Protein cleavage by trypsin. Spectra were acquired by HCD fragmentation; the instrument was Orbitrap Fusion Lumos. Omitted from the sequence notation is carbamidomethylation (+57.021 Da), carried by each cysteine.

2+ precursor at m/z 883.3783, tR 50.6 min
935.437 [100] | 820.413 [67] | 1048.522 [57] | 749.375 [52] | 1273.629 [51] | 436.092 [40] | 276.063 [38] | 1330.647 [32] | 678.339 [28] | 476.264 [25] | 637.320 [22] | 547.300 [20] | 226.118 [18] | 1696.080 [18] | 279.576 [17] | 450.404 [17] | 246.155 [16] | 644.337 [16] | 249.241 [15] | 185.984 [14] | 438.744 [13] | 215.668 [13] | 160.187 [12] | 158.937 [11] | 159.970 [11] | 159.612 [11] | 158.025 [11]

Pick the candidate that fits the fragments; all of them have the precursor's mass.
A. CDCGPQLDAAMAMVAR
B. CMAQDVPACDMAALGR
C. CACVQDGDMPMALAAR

It is A, CDCGPQLDAAMAMVAR.

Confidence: 0.99
Fragment matches:
246.155  y2
476.264  y4
547.300  y5
678.339  y6
749.375  y7
820.413  y8
935.437  y9
1048.522  y10
1273.629  y12
637.320  y12++
1330.647  y13
276.063  b2
436.092  b3
226.118  int PQ